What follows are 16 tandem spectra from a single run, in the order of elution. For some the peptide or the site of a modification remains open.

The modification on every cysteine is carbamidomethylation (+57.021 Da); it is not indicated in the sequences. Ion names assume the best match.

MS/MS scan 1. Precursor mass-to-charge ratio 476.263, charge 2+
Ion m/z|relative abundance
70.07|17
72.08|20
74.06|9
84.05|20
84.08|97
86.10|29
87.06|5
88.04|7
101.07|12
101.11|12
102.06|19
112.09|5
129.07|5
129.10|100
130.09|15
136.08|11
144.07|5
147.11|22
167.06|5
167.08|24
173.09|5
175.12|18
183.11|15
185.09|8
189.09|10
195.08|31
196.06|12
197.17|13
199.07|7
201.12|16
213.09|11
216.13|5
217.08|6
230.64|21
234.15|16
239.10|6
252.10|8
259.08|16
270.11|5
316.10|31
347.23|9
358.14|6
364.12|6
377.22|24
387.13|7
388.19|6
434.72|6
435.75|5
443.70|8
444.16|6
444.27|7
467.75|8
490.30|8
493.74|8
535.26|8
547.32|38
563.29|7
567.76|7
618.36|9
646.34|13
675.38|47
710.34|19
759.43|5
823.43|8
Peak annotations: immonium T (74.06) | immonium K-NH3 (84.08) | immonium L/I (86.10) | immonium D (88.04) | a1+ (101.11) | y1-H2O+ (129.10) | y1-NH3+ (130.09) | y1+ (147.11) | y2-H2O+ (216.13) | y2+ (234.15) | y3+ (347.23) | parent-CH4SO++ (444.27) | parent-NH3++ (467.75) | y6-CH4SO+ (646.34) | y6+ (710.34) | y7-CH4SO+ (759.43) | y7+ (823.43)
Hits:
#1 KITM(ox)DISK - 85%
Molecular formula: C40H74N10O14S
Bond coverage: 5 of 7
Taxon: Sparus aurata
Neutral mass: 950.511 Da

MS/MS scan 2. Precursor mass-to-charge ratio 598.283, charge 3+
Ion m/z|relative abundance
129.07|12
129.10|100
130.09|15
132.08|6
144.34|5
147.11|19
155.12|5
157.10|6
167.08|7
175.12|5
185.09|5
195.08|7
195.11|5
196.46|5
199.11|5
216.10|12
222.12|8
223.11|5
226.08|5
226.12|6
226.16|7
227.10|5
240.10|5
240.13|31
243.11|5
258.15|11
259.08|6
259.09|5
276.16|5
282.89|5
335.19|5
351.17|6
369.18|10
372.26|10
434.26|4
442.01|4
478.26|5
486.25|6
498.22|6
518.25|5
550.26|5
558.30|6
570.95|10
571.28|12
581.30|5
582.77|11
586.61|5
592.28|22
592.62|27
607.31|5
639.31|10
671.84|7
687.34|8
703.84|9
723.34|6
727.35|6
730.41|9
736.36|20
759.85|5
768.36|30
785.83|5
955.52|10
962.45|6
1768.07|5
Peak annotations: y1-H2O+ (129.10) | y1-NH3+ (130.09) | y1+ (147.11) | b3-H2O++ (185.09) | b2-H2O+ (240.13) | b2+ (258.15) | b3-H2O+ (369.18) | y8-CH4SO++ (486.25) | b4-H2O+ (498.22) | y8++ (518.25) | y9++ (582.77) | parent-H2O+++ (592.28) | parent-NH3+++ (592.62) | y10-CH4SO++ (607.31) | y10++ (639.31) | y11-CH4SO++ (671.84) | y11++ (703.84) | y12-CH4SO++ (736.36) | y12++ (768.36)
Hits:
#1 EKEELEQREAEM(ox)QK - 99%
Molecular formula: C72H121N21O30S
Bond coverage: 6 of 13
Taxon: Sparus aurata
Neutral mass: 1791.827 Da

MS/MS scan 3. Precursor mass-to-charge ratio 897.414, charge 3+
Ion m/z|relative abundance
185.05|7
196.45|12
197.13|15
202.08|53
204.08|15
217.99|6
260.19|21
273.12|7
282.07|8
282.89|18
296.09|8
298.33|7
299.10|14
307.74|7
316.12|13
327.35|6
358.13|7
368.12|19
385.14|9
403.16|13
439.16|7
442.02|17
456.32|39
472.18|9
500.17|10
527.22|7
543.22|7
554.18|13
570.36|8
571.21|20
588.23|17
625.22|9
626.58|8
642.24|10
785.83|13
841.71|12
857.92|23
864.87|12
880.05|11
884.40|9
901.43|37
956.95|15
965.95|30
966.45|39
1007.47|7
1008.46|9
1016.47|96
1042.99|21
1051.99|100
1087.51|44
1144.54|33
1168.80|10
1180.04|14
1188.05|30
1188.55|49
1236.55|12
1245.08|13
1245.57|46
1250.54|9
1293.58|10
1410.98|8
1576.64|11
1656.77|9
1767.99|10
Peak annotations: b2-NH3+ (185.05) | internal-PV (197.13) | b2+ (202.08) | y2+ (260.19) | internal-SNA (273.12) | b3-NH3+ (299.10) | b3+ (316.12) | internal-ENN (358.13) | b4-H2O+ (385.14) | b4+ (403.16) | y4+ (456.32) | internal-NNEN (472.18) | b5-NH3+ (500.17) | y5+ (570.36) | b6-NH3+ (571.21) | b6+ (588.23) | b7-NH3+ (642.24) | y15++ (857.92) | y16++ (901.43) | y17-H2O++ (956.95) | y17++ (965.95) | y17++ isotope (966.45) | y18-H2O++ (1007.47) | y18++ (1016.47) | y19-H2O++ (1042.99) | y19++ (1051.99) | y20++ (1087.51) | y21++ (1144.54) | y22++ (1188.05) | y22++ isotope (1188.55) | y23-NH3++ (1236.55) | y23++ (1245.08)
Hits:
#1 NSNSNAATESSESRAQENNENPVIK - 99%
Molecular formula: C105H172N36O47
Bond coverage: 12 of 24
Taxon: Sparus aurata
Neutral mass: 2689.220 Da

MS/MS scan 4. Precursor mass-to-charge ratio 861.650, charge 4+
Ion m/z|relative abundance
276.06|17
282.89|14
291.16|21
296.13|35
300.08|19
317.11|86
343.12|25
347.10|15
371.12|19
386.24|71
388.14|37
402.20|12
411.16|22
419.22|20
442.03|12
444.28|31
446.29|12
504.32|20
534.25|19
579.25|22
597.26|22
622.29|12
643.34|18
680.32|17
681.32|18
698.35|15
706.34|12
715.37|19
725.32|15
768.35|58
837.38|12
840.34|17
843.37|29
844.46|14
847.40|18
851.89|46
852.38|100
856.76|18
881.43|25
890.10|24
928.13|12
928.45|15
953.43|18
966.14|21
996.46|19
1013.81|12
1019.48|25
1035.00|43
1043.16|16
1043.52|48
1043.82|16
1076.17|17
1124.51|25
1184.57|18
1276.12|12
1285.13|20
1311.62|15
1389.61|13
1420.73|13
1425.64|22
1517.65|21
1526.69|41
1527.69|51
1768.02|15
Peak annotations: b3-NH3+ (300.08) | b3+ (317.11) | internal-DAC (347.10) | b4-NH3+ (371.12) | y4+ (386.24) | b4+ (388.14) | y6+ (643.34) | y24+++ (890.10) | y26+++ (966.14) | y27+++ (1019.48) | y18++ (1035.00) | y28+++ (1043.16) | y21++ (1184.57) | y13+ (1517.65)
Hits:
#1 SNDACDLTAQNGKPVQVKEEEEETQEQPAAK - 90%
Molecular formula: C140H227N41O58S
Bond coverage: 9 of 30
Taxon: Sparus aurata
Neutral mass: 3442.571 Da
Probably co-isolated: GHTDSVQDISFDQSGK (2+), giving y3+ (291.16) | b3+ (296.13) | b4+ (411.16) | y4+ (419.22) | y5+ (534.25) | b6+ (597.26) | y6+ (681.32) | b7+ (725.32) | y7+ (768.35) | b8+ (840.34) | y8+ (881.43) | b9+ (953.43) | y9+ (996.46) | y10+ (1124.51) | y13+ (1425.64) | y14+ (1526.69)

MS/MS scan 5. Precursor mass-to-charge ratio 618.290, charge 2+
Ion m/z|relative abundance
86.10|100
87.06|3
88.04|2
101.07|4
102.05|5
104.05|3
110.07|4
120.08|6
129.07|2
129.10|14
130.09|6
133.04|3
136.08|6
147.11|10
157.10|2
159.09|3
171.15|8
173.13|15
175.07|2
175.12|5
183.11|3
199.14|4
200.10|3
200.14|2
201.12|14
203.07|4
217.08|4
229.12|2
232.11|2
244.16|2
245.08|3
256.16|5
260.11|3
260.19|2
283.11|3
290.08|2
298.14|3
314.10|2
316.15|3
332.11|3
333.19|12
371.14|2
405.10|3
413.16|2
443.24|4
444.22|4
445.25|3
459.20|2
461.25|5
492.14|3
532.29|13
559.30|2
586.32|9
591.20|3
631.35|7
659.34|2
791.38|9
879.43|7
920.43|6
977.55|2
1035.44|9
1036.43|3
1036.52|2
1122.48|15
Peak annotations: immonium L/I (86.10) | immonium D (88.04) | immonium Q (101.07) | immonium E (102.05) | y1-H2O+ (129.10) | y1-NH3+ (130.09) | immonium C(cam) (133.04) | y1+ (147.11) | immonium W (159.09) | a2+ (173.13) | internal-SD-CO (175.07) | b2-H2O+ (183.11) | internal-AQ (200.10) | b2+ (201.12) | internal-SD (203.07) | internal-DE-CO (217.08) | internal-CV-CO (232.11) | internal-DE (245.08) | internal-CV (260.11) | internal-EC (290.08) | b3-H2O+ (298.14) | internal-SDE-H2O (314.10) | b3+ (316.15) | internal-SDE (332.11) | y2+ (333.19) | internal-DEC (405.10) | y3-H2O+ (443.24) | y3-NH3+ (444.22) | internal-CVAQ (459.20) | y3+ (461.25) | internal-SDEC (492.14) | y4+ (532.29) | y5+ (631.35) | y6+ (791.38) | y7+ (920.43) | y9+ (1122.48)
Hits:
#1 ISDECVAQWK - 99%
Molecular formula: C53H82N14O18S
Bond coverage: 9 of 9
Taxon: Sparus aurata
Neutral mass: 1234.565 Da

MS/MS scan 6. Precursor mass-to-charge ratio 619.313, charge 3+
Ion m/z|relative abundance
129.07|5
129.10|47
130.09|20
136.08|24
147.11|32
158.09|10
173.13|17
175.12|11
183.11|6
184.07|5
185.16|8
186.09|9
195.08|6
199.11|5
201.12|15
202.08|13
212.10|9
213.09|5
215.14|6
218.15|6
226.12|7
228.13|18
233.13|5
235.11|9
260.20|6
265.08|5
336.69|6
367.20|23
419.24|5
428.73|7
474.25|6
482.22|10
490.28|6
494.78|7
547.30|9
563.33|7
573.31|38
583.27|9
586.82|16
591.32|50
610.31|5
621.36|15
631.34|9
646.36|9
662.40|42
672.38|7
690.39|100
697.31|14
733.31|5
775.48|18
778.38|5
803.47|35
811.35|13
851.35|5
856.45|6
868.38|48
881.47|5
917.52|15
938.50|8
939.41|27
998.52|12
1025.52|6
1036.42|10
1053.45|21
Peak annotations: internal-AG (129.07) | y1-H2O+ (129.10) | y1-NH3+ (130.09) | immonium Y (136.08) | y1+ (147.11) | internal-NA-CO (158.09) | internal-TV-CO (173.13) | internal-TV-H2O (183.11) | internal-NA (186.09) | internal-TV (201.12) | internal-LN (228.13) | internal-YA (235.11) | b6-H2O++ (336.69) | y3+ (367.20) | b3+ (419.24) | y4+ (482.22) | b4+ (490.28) | b9++ (494.78) | a5+ (563.33) | b5-H2O+ (573.31) | y5+ (583.27) | b5+ (591.32) | a6+ (662.40) | b6-H2O+ (672.38) | b6+ (690.39) | y6+ (697.31) | a7+ (775.48) | b7+ (803.47) | y7+ (811.35) | y8-NH3+ (851.35) | y8+ (868.38) | b8+ (917.52) | y9+ (939.41) | y10-NH3+ (1036.42) | y10+ (1053.45)
Hits:
#1 RVYATVLNAGNNTDGYK - 99%
Molecular formula: C80H126N24O27
Bond coverage: 13 of 16
Taxon: Sparus aurata
Neutral mass: 1854.917 Da

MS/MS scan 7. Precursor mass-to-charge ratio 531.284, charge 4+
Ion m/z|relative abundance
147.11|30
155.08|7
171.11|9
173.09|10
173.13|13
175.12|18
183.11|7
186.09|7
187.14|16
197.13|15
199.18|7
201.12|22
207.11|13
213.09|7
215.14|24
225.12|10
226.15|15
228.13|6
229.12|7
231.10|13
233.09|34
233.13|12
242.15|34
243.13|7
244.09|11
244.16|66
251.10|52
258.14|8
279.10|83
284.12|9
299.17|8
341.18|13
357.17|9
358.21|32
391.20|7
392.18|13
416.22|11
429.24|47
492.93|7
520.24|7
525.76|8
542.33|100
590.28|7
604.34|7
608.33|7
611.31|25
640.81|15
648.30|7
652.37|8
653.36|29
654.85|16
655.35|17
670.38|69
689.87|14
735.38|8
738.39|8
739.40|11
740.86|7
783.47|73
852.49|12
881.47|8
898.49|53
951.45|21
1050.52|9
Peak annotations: y1+ (147.11) | b2-H2O+ (155.08) | b2+ (173.09) | y3++ (207.11) | y2-H2O+ (258.14) | b3-H2O+ (284.12) | y5+ (611.31) | y11++ (654.85) | y11++ isotope (655.35) | y7+ (852.49)
Hits:
#1 ATELGQTLNENVIKPTHEK - 90%
Molecular formula: C91H152N26O32
Bond coverage: 6 of 18
Taxon: Sparus aurata
Neutral mass: 2121.107 Da

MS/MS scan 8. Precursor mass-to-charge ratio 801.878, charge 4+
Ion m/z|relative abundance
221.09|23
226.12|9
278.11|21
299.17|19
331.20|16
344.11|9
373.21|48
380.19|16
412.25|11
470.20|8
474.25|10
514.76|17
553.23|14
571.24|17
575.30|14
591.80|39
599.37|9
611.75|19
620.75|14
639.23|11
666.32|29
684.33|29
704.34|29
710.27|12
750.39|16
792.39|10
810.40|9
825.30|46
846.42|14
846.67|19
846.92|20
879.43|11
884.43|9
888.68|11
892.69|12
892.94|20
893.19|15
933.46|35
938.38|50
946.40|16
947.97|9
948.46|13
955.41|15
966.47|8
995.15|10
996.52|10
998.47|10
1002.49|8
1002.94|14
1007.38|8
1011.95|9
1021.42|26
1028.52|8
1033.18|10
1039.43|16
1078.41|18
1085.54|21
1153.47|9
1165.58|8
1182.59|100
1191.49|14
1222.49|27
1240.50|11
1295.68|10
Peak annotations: internal-PQ (226.12) | b3+ (344.11) | y3+ (373.21) | internal-PGPQ (380.19) | y4+ (474.25) | y9++ (514.76) | y5+ (575.30) | y11++ (591.80) | b12-H2O++ (611.75) | b12++ (620.75) | b6+ (639.23) | y6+ (704.34) | b7+ (710.27) | b8+ (825.30) | y18++ (933.46) | b9+ (938.38) | b19-H2O++ (946.40) | b19++ (955.41) | b20-H2O++ (1002.94) | b20++ (1011.95) | b10-H2O+ (1021.42) | y9+ (1028.52) | b10+ (1039.43) | y10+ (1085.54) | b11+ (1153.47) | y11-NH3+ (1165.58) | y11+ (1182.59) | b12-H2O+ (1222.49) | b12+ (1240.50) | y12+ (1295.68)
Hits:
#1 (ac)-ADDASHADLTNSVSGSTHTIPGPQVETTPEK - 99%
Molecular formula: C133H210N38O54
Bond coverage: 17 of 30
Taxon: Sparus aurata
Neutral mass: 3203.483 Da

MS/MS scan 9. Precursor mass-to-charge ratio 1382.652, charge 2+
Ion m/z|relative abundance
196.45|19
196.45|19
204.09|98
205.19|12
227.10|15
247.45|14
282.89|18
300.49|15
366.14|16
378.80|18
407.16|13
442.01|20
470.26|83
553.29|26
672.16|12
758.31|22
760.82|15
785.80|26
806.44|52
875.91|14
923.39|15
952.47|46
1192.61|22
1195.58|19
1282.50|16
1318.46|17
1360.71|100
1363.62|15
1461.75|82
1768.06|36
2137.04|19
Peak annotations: y4+ (470.26) | b6+ (758.31) | y8+ (806.44) | y12+ (1192.61) | y14+ (1360.71) | y15+ (1461.75)
Hits:
#1 AQENWESTEEVTPAPTSTPAPAPPKE - 60%
Neutral mass: 2763.289 Da

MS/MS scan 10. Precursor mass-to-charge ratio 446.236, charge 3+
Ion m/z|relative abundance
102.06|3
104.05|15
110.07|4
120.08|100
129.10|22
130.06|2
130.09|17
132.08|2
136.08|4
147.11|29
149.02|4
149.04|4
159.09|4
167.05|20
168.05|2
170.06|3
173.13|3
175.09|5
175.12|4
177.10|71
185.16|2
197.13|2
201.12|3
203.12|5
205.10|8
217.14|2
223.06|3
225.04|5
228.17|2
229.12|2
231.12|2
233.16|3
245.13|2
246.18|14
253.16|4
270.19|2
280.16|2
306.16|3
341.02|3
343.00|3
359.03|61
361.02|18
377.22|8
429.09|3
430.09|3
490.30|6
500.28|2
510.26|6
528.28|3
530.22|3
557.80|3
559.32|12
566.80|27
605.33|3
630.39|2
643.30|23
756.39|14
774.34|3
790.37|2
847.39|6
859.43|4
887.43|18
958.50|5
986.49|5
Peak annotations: immonium E (102.06) | immonium M (104.05) | immonium F (120.08) | y1-H2O+ (129.10) | y1-NH3+ (130.09) | y1+ (147.11) | a2+ (177.10) | internal-DI-CO (201.12) | internal-MV-CO (203.12) | b2+ (205.10) | internal-IM-CO (217.14) | y2-H2O+ (228.17) | internal-DI (229.12) | internal-MV (231.12) | internal-IM (245.13) | y2+ (246.18) | internal-LR (270.19) | y3+ (377.22) | y4+ (490.30) | y8++ (510.26) | internal-LREE (528.28) | internal-REED (530.22) | y9-H2O++ (557.80) | y9++ (566.80) | y5+ (605.33) | b7+ (847.39)
Hits:
#1 GFLREEDIMVK - 99%
Molecular formula: C59H97N15O18S
Bond coverage: 7 of 10
Taxon: Sparus aurata
Neutral mass: 1335.686 Da

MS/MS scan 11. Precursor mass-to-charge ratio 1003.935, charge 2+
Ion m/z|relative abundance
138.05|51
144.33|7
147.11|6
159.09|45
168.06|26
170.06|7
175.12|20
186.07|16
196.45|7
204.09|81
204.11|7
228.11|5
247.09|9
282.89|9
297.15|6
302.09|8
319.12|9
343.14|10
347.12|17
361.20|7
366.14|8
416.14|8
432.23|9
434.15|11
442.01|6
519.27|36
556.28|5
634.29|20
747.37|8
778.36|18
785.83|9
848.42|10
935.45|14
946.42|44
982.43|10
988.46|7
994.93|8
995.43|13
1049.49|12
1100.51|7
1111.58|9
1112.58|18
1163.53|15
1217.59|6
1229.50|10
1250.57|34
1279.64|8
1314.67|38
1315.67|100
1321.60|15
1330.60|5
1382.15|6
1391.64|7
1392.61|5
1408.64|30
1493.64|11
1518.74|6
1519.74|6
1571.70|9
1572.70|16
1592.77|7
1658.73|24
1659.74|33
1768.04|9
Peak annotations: immonium W (159.09) | y1+ (175.12) | y3+ (432.23) | y4+ (519.27) | y6+ (778.36) | y16++ (946.42) | parent-H2O++ (994.93) | parent-H2O++ isotope (995.43) | b11+ (1229.50) | y12+ (1493.64)
Hits:
#1 DGGQRPTSWEDCVSWAR - 90%
Molecular formula: C84H123N27O29S
Bond coverage: 6 of 16
Taxon: Sparus aurata
Neutral mass: 2005.855 Da

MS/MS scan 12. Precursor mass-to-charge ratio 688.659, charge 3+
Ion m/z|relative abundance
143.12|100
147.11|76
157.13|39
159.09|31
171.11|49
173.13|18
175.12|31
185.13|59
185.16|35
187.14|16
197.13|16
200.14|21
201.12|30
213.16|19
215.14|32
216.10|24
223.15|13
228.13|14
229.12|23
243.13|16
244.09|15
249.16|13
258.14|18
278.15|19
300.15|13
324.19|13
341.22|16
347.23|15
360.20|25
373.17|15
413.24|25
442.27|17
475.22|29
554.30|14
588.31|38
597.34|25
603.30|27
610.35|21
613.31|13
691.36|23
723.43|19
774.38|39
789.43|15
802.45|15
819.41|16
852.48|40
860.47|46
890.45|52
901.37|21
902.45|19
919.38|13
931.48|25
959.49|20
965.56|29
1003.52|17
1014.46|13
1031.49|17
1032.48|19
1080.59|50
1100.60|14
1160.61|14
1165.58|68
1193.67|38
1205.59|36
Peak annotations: immonium W (159.09) | y1+ (175.12) | y3+ (360.20) | y4+ (475.22) | y5+ (588.31) | y6+ (774.38) | b8-H2O+ (901.37) | b8+ (919.38) | b9-H2O+ (1014.46) | y8+ (1031.49) | y8+ isotope (1032.48)
Hits:
#1 HYQQSSTSLEQWIDNAR via the M+1 peak - 90%
Molecular formula: C88H131N27O31
Bond coverage: 7 of 16
Neutral mass: 2062.955 Da (M+1 peak)
Probably co-isolated: GISDLAQHYLMK (2+), giving y1+ (147.11) | b2+ (171.11) | b3+ (258.14) | y2+ (278.15) | b4+ (373.17) | y4+ (554.30) | y5+ (691.36) | y6+ (819.41) | y7+ (890.45) | y10+ (1205.59)

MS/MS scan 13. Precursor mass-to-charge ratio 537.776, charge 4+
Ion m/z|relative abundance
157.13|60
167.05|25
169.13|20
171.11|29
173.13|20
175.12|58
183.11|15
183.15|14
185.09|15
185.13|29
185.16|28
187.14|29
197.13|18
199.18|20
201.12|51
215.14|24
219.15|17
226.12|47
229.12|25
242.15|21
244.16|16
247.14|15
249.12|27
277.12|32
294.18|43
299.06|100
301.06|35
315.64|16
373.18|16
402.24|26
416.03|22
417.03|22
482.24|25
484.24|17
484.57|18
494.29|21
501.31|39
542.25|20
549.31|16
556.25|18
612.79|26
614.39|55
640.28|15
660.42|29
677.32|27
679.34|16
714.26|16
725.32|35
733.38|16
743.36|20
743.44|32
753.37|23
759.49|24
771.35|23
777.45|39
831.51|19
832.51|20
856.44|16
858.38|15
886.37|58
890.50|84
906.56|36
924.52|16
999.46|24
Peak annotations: a2+ (201.12) | b2+ (229.12) | y2+ (294.18) | y4+ (494.29) | b10++ (612.79) | b11-H2O++ (677.32) | y7+ (777.45) | y8+ (924.52) | b8+ (999.46)
Hits:
#1 LDANYREHPQFPSVSLFK - 90%
Molecular formula: C99H146N26O28
Bond coverage: 6 of 17
Neutral mass: 2147.075 Da

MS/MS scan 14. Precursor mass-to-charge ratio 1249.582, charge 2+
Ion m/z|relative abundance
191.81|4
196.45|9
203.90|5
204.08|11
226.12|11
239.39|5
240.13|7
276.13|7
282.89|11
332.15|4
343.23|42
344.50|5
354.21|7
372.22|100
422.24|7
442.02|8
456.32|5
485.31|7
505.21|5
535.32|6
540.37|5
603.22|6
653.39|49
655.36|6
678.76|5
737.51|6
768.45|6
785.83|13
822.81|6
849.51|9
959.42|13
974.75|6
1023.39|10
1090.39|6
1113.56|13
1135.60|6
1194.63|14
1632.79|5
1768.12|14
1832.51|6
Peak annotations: internal-PGA (226.12) | b2+ (276.13) | y4-H2O+ (354.21) | y4+ (372.22) | y5+ (485.31) | y7+ (653.39) | y9+ (849.51) | b8-NH3+ (1023.39) | y12+ (1194.63)
Hits:
#1 QFFEENNMTYSEEPVPAIPGAK - 90%
Molecular formula: C112H164N26O37S
Bond coverage: 6 of 21
Taxon: Sparus aurata
Neutral mass: 2497.149 Da

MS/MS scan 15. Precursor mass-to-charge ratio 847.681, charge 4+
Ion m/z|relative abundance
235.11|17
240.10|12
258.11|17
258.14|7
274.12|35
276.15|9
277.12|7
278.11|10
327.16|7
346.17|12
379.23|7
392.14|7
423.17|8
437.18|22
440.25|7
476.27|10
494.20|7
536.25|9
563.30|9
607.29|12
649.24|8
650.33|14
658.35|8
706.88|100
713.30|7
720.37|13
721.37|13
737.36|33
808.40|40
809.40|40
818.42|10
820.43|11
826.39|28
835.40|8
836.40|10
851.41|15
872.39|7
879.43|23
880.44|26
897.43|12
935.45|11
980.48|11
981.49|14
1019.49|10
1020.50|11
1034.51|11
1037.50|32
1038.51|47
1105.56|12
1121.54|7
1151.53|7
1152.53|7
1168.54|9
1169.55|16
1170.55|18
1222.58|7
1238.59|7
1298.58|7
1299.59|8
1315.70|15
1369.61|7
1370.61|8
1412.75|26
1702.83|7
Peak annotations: b2+ (235.11) | y2-H2O+ (258.14) | y2+ (276.15) | internal-PPIA (379.23) | b4-H2O+ (494.20) | b5-H2O+ (607.29) | y12++ (658.35) | y13++ (706.88) | b6-H2O+ (720.37) | y7+ (820.43) | b7-NH3+ (835.40) | y8+ (935.45) | b8+ (980.48) | y9+ (1034.51) | y10+ (1105.56) | y12+ (1315.70) | y13+ (1412.75)
Hits:
#1 AYYNLLNQVAPKGDEEGIPPIAVDMSGLREK - 90%
Molecular formula: C150H239N39O48S
Bond coverage: 9 of 30
Taxon: Sparus aurata
Neutral mass: 3386.695 Da

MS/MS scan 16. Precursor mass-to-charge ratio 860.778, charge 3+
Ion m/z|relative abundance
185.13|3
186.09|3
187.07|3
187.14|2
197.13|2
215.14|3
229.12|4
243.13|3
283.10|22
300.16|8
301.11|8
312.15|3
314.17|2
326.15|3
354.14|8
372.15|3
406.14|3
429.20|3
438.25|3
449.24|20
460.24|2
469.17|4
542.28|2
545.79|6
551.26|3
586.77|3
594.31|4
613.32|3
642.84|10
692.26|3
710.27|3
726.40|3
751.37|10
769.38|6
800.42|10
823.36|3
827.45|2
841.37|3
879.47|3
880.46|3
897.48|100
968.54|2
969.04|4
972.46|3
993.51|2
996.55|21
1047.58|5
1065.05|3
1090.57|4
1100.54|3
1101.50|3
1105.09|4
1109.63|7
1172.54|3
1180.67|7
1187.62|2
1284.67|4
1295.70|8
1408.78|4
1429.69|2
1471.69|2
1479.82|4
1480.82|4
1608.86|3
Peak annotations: internal-AL (185.13) | internal-NA (186.09) | b2+ (187.07) | internal-TL-CO (187.14) | internal-VP (197.13) | internal-TL (215.14) | internal-LD (229.12) | internal-LE (243.13) | b3-H2O+ (283.10) | internal-ALD (300.16) | b3+ (301.11) | internal-LEA (314.17) | b4-H2O+ (354.14) | b4+ (372.15) | internal-EALD (429.20) | internal-PPSR (438.25) | y8++ (449.24) | y4+ (460.24) | b5-NH3+ (469.17) | y7+ (800.42) | b9-NH3+ (841.37) | y8-H2O+ (879.47) | y8-NH3+ (880.46) | y8+ (897.48) | y18++ (968.54) | y18++ isotope (969.04) | y9+ (996.55) | y20++ (1047.58) | y10+ (1109.63) | y11+ (1180.67) | y12+ (1295.70) | y13+ (1408.78) | y14+ (1479.82) | y14+ isotope (1480.82) | y15+ (1608.86)
Hits:
#1 EGNANGTTLLEALDAIVPPSRPTDK via the M+1 peak - 90%
Molecular formula: C110H183N31O40
Bond coverage: 15 of 24
Neutral mass: 2579.312 Da (M+1 peak)

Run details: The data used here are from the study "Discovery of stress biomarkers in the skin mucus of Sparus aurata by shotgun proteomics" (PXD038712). The specimen is from Sparus aurata. Recorded for this sample: material: skin mucus; treatment: hypoxia. The digest was prepared with trypsin. Instrument | Q Exactive.